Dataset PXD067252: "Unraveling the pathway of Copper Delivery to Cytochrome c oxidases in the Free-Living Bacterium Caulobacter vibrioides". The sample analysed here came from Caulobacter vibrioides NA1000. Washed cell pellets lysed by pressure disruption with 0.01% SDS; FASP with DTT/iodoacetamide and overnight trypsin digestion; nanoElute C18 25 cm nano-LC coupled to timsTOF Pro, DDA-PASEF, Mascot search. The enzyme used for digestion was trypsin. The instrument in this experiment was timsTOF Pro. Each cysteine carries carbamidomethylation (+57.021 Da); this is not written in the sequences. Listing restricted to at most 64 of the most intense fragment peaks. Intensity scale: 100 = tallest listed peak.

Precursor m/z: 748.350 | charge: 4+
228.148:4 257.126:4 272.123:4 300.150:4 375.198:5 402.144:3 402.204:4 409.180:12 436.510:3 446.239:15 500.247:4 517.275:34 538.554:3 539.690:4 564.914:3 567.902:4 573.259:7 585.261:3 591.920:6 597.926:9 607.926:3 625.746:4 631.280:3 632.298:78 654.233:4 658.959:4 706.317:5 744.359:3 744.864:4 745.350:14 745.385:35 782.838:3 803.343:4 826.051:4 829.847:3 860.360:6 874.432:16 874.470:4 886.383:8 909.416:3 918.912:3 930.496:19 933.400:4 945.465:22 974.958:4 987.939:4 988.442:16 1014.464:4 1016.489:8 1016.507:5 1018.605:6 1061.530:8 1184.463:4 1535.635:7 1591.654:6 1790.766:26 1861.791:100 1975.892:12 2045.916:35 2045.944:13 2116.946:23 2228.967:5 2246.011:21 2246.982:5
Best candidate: ANAPSCGHDHHNHGVAGAALAAELDAAEAR 90%
Modifications: only the fixed ones
Formula: C122H188N44O43S
Theoretical neutral mass: 2989.3598 Da
Intensity explained: 68%
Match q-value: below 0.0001
Protein match: Zinc uptake regulation protein (CCNA_00362, A0A0H3C4D3)
Position in protein: 2-31
Organism: Caulobacter vibrioides
Neutral mass: 2989.371 Da
Annotation:
228.148 4 y2-H2O
257.126 4 b3
272.123 4 internal-AAE
300.150 4 ?
375.198 5 y3
402.144 3 internal-PSCG
402.204 4 ?
409.180 12 ?
436.510 3 ?
446.239 15 y4
500.247 4 y5-NH3
517.275 34 y5
538.554 3 ?
539.690 4 ?
564.914 3 ?
567.902 4 ?
573.259 7 ?
585.261 3 ?
591.920 6 ?
597.926 9 ?
607.926 3 ?
625.746 4 ?
631.280 3 ?
632.298 78 y6
654.233 4 internal-PSCGHD
658.959 4 b20³⁺
706.317 5 b22³⁺
744.359 3 ?
744.864 4 ?
745.350 14 ?
745.385 35 y7
782.838 3 ?
803.343 4 ?
826.051 4 ?
829.847 3 ?
860.360 6 b17²⁺
874.432 16 y8
874.470 4 ?
886.383 8 ?
909.416 3 ?
918.912 3 ?
930.496 19 ?
933.400 4 ?
945.465 22 y9
974.958 4 ?
987.939 4 b20²⁺
988.442 16 ?
1014.464 4 b21-H2O²⁺
1016.489 8 ?
1016.507 5 y10
1018.605 6 ?
1061.530 8 ?
1184.463 4 b11
1535.635 7 ?
1591.654 6 b15
1790.766 26 b18
1861.791 100 b19
1975.892 12 ?
2045.916 35 b21
2045.944 13 ?
2116.946 23 b22
2228.967 5 b23-NH3
2246.011 21 b23
2246.982 5 ?